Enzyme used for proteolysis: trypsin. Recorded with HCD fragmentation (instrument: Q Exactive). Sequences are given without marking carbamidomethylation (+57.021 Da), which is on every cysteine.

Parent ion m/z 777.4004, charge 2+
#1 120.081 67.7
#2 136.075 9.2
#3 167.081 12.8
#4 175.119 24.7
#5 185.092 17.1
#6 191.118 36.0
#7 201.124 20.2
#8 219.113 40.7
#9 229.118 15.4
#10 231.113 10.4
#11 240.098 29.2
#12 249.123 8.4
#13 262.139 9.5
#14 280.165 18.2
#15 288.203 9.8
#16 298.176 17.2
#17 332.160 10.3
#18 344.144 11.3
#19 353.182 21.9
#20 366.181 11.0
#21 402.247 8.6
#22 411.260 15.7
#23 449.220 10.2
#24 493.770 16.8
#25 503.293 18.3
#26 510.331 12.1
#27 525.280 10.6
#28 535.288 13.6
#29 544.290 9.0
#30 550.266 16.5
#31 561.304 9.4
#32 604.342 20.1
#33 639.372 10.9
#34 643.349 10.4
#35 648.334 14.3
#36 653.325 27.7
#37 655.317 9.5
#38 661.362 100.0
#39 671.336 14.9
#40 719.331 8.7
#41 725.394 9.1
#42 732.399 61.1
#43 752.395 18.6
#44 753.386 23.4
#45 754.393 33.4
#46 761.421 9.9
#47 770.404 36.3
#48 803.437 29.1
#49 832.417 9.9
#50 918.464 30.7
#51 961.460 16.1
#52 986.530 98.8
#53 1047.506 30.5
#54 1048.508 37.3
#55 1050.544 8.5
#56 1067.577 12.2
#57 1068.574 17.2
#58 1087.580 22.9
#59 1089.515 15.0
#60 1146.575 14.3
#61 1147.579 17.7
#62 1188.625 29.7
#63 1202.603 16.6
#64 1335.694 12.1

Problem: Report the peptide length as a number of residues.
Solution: Length: 13 residues.

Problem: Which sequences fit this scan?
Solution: AFFTTPQLSWIDK - 99%

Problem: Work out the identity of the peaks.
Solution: 120.081 F immonium; 191.118 a2; 219.113 b2; 262.139 y2; 366.181 b3; 449.220 b4-H2O; 493.770 y8 2+; 535.288 y9-H2O 2+; 544.290 y9 2+; 550.266 b5-H2O; 561.304 y4; 648.334 y5; 725.394 internal-PQLSWI; 761.421 y6; 986.530 y8; 1087.580 y9; 1188.625 y10; 1335.694 y11

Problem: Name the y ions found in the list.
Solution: y2, y4, y5, y6, y8, y9, y10 and y11.

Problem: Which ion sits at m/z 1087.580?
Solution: m/z 1087.580 represents y9, namely the last 9 residues (TPQLSWIDK), charge 1+.

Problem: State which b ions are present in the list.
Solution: b2 and b3.

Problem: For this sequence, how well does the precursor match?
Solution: Theoretical m/z = 777.4036, thus error = -4.1 ppm.